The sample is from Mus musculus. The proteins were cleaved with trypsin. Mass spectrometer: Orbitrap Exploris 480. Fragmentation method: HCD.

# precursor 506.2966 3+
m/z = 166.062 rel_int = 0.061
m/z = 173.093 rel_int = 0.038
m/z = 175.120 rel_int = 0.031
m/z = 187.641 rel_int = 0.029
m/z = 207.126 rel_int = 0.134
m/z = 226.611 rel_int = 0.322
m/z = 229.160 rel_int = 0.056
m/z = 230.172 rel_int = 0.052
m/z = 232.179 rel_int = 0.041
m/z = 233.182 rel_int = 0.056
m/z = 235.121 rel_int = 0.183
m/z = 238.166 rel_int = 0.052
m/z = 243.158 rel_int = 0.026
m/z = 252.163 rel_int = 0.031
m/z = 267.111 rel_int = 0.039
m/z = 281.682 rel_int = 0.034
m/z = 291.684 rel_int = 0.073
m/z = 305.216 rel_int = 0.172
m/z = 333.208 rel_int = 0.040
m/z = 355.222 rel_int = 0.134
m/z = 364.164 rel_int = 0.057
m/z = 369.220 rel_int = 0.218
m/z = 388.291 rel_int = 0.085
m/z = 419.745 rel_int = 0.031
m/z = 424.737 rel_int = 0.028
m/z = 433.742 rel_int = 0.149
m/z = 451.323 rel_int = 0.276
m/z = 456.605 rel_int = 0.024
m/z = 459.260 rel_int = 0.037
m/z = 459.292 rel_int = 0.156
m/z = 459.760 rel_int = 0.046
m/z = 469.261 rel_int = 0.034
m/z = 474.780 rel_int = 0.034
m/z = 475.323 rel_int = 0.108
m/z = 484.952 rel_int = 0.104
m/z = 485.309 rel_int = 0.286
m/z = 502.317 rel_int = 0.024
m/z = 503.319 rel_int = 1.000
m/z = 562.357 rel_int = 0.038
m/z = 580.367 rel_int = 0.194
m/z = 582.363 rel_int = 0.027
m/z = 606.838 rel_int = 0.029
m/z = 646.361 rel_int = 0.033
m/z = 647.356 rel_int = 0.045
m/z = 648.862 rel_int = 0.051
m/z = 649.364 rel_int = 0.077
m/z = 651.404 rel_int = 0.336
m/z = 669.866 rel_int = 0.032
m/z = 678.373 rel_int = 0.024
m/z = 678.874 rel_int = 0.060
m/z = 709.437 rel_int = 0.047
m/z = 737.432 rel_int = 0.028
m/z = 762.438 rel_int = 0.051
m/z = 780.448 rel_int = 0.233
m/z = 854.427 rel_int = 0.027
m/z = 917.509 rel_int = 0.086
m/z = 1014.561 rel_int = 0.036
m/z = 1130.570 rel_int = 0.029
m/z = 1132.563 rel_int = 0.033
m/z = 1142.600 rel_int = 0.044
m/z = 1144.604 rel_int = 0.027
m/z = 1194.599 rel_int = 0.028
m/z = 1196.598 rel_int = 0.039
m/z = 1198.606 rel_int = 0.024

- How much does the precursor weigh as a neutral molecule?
  Applying (m/z − 1.00728) × 3 yields 1515.868 Da.

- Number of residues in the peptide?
  A total of 8 residues.

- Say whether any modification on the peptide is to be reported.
  Affirmative: a TMTpro tag on the N-terminus and a TMTpro tag on K8.

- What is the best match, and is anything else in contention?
  (tmtpro)-PTPHEAEK(tmtpro), 99%

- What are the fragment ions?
  internal-PH-CO 207.126, internal-PH 235.121, internal-HE 267.111, y(2)-H2O²⁺ 281.682, intact tag 305.216, internal-PHE 364.164, b(4)²⁺ 369.220, b(5)-H2O²⁺ 424.737, b(5)²⁺ 433.742, y(1) 451.323, y(5)²⁺ 459.260, b(6)²⁺ 469.261, a(2) 475.323, b(2)-H2O 485.309, b(2) 503.319, y(2)-H2O 562.357, y(2) 580.367, b(3)-H2O 582.363, y(3) 651.404, a(4) 709.437, b(4) 737.432, y(4)-H2O 762.438, y(4) 780.448, y(5) 917.509, y(6) 1014.561

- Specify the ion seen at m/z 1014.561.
  You are looking at y(6) at m/z 1014.561, which corresponds to the last 6 residues (PHEAEK), charge 1+.

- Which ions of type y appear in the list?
  y1, y2, y3, y4, y5 and y6.